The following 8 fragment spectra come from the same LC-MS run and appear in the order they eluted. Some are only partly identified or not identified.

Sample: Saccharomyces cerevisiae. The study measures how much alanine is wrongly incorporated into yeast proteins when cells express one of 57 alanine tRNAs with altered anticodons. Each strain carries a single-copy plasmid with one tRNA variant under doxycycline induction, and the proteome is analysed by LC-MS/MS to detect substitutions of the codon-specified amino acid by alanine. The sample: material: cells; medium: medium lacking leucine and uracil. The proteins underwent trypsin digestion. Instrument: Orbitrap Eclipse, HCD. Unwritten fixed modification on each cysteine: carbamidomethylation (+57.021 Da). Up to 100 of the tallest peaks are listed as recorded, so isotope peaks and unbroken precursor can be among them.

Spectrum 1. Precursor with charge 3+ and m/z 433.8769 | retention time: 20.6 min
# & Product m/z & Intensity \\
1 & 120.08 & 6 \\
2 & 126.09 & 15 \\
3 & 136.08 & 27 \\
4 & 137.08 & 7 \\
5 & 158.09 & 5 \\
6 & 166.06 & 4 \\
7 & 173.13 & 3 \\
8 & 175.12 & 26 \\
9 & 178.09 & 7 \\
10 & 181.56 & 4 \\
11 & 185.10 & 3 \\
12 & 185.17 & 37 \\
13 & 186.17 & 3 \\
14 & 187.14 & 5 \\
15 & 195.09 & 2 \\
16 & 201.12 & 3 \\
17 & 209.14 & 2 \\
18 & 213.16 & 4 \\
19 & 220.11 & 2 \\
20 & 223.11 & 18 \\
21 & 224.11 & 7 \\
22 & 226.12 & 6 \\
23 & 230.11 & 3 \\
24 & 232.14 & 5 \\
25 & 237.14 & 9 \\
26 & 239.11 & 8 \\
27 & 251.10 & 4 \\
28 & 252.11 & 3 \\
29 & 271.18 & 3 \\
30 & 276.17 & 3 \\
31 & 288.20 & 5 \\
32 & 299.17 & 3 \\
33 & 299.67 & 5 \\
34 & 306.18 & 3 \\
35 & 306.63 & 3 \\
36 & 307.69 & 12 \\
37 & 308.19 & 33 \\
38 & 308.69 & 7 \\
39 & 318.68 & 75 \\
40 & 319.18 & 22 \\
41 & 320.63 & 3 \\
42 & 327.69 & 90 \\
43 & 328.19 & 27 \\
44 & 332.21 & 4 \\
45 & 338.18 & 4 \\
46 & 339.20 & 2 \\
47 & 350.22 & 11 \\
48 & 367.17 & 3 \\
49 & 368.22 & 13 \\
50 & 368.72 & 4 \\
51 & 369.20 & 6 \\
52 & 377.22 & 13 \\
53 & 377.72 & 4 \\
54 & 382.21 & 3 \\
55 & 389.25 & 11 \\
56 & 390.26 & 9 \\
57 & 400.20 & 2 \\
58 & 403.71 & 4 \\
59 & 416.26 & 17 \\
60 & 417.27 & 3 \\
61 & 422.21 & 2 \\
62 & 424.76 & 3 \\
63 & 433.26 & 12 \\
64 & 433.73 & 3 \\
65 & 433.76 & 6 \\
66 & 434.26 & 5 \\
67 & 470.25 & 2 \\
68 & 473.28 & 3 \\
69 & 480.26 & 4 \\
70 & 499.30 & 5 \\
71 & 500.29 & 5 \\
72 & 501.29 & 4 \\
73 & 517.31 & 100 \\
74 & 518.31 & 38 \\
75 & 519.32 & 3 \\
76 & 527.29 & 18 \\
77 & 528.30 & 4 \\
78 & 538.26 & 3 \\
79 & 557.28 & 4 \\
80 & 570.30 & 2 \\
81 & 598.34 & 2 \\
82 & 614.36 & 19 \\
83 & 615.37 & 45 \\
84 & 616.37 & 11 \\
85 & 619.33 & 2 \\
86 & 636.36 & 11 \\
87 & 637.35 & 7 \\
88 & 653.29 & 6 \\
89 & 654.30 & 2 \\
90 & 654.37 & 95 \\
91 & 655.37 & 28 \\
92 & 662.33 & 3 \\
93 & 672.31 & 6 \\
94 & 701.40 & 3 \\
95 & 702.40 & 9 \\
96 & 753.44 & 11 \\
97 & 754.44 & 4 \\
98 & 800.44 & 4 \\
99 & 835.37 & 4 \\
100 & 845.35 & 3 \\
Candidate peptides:
1. GQDISHDQMIR | moderate, 65%
2. GQDISHDMQIR | very weak, 5%
Assignments (first sequence): 158.09 a2 | 175.12 y1 | 271.18 y2-17 | 288.20 y2 | 400.20 y6^2 | 662.33 y5

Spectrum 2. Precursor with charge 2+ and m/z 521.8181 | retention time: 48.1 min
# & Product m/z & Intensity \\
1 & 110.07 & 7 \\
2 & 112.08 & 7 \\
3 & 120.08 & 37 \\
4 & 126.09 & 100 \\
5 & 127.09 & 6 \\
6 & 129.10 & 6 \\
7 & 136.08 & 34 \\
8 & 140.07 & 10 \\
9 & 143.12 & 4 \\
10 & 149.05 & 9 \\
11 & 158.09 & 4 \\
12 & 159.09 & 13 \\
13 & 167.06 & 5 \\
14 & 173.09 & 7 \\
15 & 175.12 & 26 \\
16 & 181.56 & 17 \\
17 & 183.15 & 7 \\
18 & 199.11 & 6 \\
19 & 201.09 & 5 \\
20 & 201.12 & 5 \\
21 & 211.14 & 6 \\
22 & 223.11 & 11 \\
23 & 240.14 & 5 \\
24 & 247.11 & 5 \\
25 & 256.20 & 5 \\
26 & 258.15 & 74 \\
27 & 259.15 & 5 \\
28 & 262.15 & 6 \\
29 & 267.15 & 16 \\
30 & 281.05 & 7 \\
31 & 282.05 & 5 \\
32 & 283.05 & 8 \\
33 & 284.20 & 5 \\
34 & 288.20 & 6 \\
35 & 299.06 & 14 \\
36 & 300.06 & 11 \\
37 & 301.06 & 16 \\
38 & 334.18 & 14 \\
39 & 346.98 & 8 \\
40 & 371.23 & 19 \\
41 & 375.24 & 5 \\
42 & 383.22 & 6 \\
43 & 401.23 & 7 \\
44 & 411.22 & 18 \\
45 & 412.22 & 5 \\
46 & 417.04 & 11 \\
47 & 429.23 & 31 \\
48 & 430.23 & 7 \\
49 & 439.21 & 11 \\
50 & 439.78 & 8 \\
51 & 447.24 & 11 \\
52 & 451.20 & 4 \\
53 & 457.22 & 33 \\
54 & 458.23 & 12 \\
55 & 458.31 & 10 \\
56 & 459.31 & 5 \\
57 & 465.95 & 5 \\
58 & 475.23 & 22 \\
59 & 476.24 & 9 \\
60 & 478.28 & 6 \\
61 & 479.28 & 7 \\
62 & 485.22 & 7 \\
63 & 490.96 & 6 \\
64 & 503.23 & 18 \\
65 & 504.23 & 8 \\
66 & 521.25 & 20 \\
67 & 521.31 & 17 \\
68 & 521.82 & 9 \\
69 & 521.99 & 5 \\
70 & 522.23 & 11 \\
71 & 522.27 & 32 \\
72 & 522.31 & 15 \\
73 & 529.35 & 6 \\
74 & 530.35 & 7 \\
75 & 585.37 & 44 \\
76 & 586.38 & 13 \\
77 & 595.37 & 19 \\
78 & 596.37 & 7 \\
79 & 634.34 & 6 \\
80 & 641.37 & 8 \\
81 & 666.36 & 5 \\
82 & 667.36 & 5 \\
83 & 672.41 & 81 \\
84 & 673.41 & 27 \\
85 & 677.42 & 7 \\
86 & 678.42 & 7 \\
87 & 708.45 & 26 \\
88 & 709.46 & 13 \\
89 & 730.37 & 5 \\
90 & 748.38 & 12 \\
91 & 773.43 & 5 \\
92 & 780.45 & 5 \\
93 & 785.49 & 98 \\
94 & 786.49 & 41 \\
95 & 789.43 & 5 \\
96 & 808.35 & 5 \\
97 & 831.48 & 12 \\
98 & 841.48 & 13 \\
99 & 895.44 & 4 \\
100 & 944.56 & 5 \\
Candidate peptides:
1. SK(+42.01)LSPLISR | strong, 90%
Elemental formula: C46H83N13O14
Cleavages seen: 6 of 8
Organism: Saccharomyces cerevisiae
Assignments: 126.09 imm(K(ac)-17) | 127.09 imm(K(ac)-17)+i | 143.12 imm(K(ac)) | 158.09 y1-17 | 175.12 y1 | 240.14 b2-18 | 258.15 b2 | 259.15 b2+i | 262.15 y2 | 371.23 b3 | 375.24 y3 | 521.82 p^2 | 585.37 y5 | 586.38 y5+i | 672.41 y6 | 673.41 y6+i | 785.49 y7 | 786.49 y7+i

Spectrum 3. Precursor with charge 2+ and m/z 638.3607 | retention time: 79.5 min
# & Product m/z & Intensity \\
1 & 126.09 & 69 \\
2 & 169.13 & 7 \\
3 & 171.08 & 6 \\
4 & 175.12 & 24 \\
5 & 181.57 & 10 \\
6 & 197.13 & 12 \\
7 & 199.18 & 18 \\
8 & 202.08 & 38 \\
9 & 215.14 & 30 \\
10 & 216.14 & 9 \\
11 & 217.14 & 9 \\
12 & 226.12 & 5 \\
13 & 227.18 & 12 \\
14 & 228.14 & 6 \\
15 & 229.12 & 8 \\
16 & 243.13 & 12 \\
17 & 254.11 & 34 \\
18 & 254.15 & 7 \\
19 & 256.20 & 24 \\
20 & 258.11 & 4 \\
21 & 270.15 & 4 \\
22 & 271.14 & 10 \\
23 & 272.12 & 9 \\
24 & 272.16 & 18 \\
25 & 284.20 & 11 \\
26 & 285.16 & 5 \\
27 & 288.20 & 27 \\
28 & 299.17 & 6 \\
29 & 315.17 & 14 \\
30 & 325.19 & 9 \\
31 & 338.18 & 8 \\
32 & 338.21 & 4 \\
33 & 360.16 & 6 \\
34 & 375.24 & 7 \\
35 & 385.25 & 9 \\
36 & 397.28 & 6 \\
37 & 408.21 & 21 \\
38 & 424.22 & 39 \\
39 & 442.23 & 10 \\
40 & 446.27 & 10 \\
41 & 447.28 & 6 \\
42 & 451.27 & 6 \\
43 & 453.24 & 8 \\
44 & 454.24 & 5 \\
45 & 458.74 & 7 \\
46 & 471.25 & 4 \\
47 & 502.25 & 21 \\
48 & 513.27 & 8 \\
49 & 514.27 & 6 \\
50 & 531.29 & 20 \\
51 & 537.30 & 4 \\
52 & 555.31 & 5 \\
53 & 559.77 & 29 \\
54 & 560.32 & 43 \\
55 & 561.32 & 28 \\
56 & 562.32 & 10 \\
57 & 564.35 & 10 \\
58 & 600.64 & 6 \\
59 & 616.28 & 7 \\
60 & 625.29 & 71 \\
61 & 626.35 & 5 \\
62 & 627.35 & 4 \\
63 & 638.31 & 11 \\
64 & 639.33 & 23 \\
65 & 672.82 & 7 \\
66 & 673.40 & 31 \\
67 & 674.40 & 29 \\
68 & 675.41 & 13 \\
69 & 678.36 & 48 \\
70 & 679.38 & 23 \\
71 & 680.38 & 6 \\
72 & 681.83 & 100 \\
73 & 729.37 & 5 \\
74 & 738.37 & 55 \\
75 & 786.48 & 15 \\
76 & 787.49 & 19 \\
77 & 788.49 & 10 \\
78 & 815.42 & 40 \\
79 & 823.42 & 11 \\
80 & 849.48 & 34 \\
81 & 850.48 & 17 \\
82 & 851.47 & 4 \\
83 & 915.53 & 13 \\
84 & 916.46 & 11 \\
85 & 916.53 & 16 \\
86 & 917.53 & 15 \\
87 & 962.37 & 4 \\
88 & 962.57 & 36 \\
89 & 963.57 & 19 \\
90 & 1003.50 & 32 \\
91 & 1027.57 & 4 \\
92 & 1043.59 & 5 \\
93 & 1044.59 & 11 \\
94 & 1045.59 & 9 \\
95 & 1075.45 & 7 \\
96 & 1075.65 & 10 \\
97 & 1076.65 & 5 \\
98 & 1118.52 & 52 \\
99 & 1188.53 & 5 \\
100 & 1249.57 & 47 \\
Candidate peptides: unidentified

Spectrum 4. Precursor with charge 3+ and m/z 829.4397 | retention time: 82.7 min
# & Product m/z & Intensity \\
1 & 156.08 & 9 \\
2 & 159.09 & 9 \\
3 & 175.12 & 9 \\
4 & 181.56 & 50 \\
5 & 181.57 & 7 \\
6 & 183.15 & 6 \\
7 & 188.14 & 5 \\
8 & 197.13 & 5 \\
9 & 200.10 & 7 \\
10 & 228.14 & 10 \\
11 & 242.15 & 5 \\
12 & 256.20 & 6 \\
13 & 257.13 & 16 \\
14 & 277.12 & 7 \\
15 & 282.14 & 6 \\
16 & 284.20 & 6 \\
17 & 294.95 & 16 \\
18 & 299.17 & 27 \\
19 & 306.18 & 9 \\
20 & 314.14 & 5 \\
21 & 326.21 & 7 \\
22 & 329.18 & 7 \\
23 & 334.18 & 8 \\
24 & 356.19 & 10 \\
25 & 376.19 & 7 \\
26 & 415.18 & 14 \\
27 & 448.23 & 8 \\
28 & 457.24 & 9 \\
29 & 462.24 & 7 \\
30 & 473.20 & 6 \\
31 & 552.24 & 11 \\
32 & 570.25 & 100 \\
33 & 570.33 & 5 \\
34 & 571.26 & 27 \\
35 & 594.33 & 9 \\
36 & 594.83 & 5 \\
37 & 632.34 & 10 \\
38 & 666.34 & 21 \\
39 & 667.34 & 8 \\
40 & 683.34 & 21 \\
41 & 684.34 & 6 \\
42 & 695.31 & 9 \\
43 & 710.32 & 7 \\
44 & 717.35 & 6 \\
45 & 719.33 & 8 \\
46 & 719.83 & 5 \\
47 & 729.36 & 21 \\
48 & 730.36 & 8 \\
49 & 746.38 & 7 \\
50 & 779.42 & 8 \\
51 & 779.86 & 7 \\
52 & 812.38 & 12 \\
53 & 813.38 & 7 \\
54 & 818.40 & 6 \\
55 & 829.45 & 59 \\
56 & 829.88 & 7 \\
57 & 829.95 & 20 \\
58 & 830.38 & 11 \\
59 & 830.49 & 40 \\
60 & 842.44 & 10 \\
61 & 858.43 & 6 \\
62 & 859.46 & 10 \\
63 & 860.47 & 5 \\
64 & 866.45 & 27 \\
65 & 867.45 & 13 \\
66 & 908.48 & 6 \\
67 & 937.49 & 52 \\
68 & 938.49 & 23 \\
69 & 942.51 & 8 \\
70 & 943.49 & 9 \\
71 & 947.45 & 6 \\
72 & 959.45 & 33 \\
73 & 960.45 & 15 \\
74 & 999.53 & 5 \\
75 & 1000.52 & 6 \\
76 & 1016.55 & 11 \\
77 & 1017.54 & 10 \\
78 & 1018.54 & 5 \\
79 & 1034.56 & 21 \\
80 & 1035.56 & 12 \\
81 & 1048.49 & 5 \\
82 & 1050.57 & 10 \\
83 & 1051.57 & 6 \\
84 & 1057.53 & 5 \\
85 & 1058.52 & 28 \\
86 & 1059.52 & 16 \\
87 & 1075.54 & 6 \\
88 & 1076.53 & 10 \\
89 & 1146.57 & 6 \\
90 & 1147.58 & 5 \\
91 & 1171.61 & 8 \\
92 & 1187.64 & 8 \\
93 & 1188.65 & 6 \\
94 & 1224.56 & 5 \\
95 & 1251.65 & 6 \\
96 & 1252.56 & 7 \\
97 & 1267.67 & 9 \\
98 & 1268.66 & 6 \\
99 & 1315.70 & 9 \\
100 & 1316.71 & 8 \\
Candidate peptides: no peptide assigned

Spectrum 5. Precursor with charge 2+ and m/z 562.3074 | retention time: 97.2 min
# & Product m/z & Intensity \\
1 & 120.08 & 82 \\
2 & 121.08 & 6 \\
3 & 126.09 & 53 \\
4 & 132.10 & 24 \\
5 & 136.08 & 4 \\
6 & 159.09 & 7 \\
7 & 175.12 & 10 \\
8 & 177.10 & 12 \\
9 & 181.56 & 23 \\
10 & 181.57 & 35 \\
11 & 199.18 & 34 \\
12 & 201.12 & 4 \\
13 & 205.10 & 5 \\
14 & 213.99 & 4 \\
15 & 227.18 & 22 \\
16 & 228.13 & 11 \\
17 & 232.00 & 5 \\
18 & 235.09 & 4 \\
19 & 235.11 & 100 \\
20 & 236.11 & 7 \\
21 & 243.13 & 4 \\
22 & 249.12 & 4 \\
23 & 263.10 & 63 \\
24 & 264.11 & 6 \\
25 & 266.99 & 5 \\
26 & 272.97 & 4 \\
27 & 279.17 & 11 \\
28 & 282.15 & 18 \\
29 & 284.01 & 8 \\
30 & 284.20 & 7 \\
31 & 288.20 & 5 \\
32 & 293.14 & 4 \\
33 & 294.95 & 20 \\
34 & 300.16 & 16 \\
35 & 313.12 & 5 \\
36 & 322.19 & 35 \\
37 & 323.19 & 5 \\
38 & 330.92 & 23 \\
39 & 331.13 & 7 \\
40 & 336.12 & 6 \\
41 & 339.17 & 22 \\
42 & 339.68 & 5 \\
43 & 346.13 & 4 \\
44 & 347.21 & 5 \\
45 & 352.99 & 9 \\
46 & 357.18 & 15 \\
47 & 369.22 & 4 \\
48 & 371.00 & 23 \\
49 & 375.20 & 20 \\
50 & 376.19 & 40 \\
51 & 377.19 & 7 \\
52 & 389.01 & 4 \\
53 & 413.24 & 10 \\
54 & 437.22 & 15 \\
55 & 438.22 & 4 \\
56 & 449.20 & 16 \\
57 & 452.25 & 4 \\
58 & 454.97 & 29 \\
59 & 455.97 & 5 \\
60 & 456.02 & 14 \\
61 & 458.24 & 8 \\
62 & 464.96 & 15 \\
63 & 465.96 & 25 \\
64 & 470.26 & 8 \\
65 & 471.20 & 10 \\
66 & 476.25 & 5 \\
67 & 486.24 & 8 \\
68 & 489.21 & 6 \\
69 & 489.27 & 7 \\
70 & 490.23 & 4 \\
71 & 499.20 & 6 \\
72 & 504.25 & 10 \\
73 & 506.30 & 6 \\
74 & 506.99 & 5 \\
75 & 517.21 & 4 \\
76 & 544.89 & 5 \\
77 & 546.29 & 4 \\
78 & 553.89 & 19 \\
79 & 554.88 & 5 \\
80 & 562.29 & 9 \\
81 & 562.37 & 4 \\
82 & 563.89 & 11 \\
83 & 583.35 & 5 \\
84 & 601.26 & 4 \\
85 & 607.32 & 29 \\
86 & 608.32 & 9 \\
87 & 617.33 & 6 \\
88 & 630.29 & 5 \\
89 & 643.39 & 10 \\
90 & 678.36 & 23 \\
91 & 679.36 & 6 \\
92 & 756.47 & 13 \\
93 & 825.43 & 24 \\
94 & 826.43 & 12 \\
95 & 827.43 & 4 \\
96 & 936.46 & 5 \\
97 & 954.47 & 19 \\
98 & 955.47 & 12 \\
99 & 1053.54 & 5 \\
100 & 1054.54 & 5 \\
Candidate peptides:
1. DFLIEK(+42.01)GFI | moderate, 80%
Assignments: 120.08 imm(F) | 121.08 imm(F)+i | 126.09 imm(K(ac)-17) | 132.10 y1 | 235.11 a2 | 236.11 a2+i | 263.10 b2 | 264.11 b2+i | 279.17 y2 | 339.17 internal EK(+42.01)G-18 | 357.18 internal EK(+42.01)G | 375.20 internal K(+42.01)GF | 376.19 b3 | 377.19 b3+i | 413.24 internal IEK(+42.01) | 470.26 internal IEK(+42.01)G | 489.27 b4 | 504.25 internal EK(+42.01)GF | 506.30 y4 | 617.33 y5-18

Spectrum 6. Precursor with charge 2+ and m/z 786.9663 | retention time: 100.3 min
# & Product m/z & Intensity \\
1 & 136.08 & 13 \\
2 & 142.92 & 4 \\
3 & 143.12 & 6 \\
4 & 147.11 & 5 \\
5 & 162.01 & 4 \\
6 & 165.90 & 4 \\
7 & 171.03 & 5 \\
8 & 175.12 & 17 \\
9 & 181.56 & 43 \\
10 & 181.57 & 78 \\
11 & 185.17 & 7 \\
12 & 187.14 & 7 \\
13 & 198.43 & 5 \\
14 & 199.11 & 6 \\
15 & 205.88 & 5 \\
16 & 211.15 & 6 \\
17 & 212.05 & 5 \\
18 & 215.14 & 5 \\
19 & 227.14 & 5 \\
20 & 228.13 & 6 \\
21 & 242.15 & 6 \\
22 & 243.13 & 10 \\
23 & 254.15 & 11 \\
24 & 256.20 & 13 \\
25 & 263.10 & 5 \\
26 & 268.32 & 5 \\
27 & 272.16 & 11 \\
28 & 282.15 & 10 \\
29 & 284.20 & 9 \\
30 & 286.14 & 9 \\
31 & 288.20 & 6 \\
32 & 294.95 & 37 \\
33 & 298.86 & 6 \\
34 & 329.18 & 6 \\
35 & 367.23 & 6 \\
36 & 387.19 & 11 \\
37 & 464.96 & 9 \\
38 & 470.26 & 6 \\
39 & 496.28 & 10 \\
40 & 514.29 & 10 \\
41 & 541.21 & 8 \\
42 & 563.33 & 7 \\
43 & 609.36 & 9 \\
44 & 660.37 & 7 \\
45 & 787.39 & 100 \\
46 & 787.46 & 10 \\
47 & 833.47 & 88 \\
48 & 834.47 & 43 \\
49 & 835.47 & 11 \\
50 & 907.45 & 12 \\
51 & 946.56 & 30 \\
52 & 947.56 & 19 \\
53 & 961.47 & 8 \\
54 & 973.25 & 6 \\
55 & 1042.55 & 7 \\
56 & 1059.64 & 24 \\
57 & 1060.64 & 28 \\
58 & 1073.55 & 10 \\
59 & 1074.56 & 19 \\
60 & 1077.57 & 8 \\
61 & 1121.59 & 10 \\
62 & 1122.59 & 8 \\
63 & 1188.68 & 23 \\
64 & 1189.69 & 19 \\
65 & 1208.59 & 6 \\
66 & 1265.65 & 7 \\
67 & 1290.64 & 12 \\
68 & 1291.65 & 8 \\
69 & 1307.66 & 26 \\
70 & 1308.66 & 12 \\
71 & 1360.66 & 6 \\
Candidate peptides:
1. LGTLELLPMK(+42.01)FLR | very strong, 99%
Elemental formula: C74H125N17O18S
Cleavages seen: 7 of 12
Organism: Saccharomyces cerevisiae
Assignments: 143.12 a2 | 175.12 y1 | 254.15 b3-18 | 272.16 b3 | 288.20 y2 | 367.23 b4-18 | 496.28 b5-18 | 514.29 b5 | 609.36 b6-18 | 833.47 y6 | 834.47 y6+i | 835.47 y6+2i | 946.56 y7 | 947.56 y7+i | 1059.64 y8 | 1060.64 y8+i | 1188.68 y9 | 1189.69 y9+i

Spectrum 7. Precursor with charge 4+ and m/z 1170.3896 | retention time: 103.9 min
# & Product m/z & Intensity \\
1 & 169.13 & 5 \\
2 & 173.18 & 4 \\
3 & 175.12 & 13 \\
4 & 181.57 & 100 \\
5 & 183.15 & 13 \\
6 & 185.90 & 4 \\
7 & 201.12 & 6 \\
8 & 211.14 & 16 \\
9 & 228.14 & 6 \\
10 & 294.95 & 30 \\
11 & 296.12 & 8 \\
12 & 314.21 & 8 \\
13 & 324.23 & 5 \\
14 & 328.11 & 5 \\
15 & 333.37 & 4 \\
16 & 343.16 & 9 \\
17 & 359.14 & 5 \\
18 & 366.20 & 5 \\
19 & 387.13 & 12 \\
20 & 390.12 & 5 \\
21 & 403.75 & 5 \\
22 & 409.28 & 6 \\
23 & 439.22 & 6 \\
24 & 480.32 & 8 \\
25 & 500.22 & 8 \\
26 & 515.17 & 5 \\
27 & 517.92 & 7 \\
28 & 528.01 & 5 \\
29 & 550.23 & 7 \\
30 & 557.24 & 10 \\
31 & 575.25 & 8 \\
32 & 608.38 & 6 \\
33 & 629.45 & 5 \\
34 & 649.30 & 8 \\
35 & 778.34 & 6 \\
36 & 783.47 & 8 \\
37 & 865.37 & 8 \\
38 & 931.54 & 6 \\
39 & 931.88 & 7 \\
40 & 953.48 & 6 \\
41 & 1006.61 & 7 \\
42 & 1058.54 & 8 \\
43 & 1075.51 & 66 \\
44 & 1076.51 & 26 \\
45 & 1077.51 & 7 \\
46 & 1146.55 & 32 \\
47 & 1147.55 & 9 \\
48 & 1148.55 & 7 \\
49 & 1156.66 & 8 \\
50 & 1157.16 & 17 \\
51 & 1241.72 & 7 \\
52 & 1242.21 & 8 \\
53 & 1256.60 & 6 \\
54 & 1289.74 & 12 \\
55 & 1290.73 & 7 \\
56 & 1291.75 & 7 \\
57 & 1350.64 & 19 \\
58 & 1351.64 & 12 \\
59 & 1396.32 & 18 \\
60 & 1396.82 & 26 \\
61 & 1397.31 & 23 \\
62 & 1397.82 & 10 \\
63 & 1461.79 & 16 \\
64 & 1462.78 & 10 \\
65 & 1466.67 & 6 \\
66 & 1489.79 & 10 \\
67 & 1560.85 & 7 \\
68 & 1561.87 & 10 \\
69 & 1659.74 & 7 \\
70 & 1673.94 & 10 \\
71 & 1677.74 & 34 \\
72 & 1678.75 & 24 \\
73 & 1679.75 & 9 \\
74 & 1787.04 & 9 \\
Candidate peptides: unassigned

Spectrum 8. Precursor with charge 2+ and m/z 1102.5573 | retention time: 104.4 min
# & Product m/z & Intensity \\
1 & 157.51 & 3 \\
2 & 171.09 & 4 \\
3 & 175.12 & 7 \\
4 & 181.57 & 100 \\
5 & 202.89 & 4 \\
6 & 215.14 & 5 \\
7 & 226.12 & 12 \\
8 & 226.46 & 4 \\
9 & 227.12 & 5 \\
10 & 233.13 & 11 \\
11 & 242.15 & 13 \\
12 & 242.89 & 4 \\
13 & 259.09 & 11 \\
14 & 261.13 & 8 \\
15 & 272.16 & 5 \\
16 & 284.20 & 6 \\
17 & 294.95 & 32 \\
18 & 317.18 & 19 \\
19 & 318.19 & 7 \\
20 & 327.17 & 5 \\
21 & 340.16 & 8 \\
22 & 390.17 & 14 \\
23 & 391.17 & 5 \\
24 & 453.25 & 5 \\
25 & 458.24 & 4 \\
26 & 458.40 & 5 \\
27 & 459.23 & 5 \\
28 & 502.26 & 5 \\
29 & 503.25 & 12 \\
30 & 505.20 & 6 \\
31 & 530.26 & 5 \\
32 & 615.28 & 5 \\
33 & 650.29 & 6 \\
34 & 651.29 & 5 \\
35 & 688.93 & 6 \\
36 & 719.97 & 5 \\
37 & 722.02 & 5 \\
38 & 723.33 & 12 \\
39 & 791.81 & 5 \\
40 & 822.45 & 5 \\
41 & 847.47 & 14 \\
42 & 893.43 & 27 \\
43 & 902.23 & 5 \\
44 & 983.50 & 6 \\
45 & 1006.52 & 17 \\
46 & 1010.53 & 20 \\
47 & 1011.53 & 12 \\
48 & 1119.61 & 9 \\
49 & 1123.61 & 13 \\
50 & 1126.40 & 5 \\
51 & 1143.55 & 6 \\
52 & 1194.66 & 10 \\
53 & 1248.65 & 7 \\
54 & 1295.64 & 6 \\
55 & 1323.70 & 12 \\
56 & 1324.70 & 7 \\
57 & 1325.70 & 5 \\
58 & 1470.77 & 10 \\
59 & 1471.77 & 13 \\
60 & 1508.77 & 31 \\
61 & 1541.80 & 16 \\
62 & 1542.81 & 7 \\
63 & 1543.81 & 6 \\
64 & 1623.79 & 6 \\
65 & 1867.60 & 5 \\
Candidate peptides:
1. EEIYQAFEAIYPVLSEFR | very strong, 99%
Elemental formula: C104H150N22O31
Cleavages seen: 9 of 17
Organism: Saccharomyces cerevisiae
Assignments: 175.12 y1 | 259.09 b2 | 847.47 y7 | 1010.53 y8 | 1011.53 y8+i | 1123.61 y9 | 1194.66 y10 | 1323.70 y11 | 1324.70 y11+i | 1325.70 y11+2i | 1470.77 y12 | 1471.77 y12+i | 1541.80 y13 | 1542.81 y13+i | 1543.81 y13+2i